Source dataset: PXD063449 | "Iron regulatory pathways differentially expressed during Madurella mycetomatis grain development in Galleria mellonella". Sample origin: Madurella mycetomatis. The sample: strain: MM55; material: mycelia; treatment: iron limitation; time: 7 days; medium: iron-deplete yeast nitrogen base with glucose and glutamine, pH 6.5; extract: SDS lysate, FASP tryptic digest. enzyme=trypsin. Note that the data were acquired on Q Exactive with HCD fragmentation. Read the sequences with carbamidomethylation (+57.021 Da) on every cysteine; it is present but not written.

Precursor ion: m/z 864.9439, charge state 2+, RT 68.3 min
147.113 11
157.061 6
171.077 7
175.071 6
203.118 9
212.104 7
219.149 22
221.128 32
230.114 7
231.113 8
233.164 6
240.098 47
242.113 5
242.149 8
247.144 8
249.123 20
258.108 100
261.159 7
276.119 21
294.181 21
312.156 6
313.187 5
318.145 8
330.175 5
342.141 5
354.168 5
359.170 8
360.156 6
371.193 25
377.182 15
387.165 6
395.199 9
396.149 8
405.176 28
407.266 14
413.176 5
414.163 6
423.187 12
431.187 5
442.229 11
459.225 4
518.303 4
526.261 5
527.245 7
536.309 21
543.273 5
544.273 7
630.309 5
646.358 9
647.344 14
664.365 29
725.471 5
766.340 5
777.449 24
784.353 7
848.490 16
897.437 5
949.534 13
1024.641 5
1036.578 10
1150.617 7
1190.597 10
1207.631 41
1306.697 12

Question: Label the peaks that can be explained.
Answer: y1 (147.113) | y2 (294.181) | y3 (407.266) | y4 (536.309) | y5 (664.365) | y6 (777.449) | y7 (848.490) | y8 (949.534) | y9 (1036.578) | y10 (1150.617) | y11 (1207.631) | y12 (1306.697) | b2 (175.071) | b3 (276.119) | b4 (423.187) | y4-18 (518.303) | y5-18 (646.358) | y5-17 (647.344) | y11-17 (1190.597) | b2-18 (157.061) | b3-18 (258.108) | b4-18 (405.176) | internal-FV-28 (219.149) | internal-TF-28 (221.128) | internal-TF-18 (231.113) | internal-LF-28 (233.164) | internal-IQ (242.149) | internal-FV (247.144) | internal-TF (249.123) | internal-LF (261.159) | internal-AIQ (313.187) | internal-IQE (371.193) | internal-AIQE (442.229)

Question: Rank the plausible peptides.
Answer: {"SSTFVGNSTAIQELFK": "99%"}

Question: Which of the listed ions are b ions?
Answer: b2, b3 and b4.

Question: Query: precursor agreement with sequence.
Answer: Since the calculated m/z is 864.9438, the error works out to +0.1 ppm.